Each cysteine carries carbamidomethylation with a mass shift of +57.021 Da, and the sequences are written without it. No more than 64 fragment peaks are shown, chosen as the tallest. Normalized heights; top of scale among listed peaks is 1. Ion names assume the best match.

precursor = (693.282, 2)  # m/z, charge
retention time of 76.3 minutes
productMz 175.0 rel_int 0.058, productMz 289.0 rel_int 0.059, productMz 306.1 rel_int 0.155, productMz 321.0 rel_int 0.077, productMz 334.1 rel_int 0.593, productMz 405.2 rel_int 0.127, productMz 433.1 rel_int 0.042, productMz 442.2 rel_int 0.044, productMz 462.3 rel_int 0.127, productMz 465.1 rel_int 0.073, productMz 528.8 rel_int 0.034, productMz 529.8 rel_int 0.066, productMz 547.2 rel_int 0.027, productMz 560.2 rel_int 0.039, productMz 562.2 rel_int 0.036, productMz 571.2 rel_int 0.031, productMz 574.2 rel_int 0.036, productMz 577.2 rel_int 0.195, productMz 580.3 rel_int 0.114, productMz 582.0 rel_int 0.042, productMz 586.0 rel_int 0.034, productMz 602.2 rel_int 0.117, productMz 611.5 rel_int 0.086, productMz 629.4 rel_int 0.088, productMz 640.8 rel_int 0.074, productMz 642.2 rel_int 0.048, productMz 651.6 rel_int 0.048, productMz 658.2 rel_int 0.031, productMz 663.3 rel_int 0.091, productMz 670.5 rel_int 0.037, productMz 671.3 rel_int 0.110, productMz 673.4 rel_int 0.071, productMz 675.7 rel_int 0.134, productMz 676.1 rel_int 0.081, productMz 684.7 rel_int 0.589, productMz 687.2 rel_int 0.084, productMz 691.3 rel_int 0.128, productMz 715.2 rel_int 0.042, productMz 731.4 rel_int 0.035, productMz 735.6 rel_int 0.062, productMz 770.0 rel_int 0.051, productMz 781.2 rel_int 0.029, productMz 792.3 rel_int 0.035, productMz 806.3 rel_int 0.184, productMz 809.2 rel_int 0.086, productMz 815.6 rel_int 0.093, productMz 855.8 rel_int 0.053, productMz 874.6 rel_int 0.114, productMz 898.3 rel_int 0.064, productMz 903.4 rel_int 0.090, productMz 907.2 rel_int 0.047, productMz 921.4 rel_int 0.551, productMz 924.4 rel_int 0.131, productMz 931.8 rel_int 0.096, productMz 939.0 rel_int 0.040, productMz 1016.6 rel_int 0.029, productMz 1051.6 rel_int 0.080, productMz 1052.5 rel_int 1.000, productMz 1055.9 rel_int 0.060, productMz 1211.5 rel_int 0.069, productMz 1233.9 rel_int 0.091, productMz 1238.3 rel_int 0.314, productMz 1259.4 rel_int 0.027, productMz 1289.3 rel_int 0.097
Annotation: 175.0 y1, 306.1 a2, 334.1 b2, 405.2 y3, 462.3 y4, 465.1 b3, 560.2 y5-NH3, 562.2 b4-H2O, 577.2 y5, 580.3 b4, 684.7 p-H2O++, 691.3 y6, 781.2 a6, 792.3 b6-NH3, 806.3 y7, 809.2 b6, 903.4 y8-H2O, 907.2 b7-NH3, 921.4 y8, 924.4 b7, 1052.5 y9, 1211.5 b10, 1238.3 y10
Rank 1: FWMDDNDGTER - 0.99
PTMs: none
Chemical formula: C58H80N16O22S
Calculated monoisotopic mass: 1384.5354 Da
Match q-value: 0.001
Organism: Desulfonema magnum
Observed mass: 1384.549 Da
Order not fixed by the main ion series: T9-E10

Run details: The sample was obtained from Desulfonema magnum str. Montpellier. Recorded for this sample: material: cells; medium: succinate; extract: whole-cell lysate, in-solution tryptic digest (shotgun). Proteins were subjected to digestion with trypsin. Acquisition was done on Bruker Daltonics amaZon series. Low-resolution MS/MS; allow 0.5 m/z on fragment masses.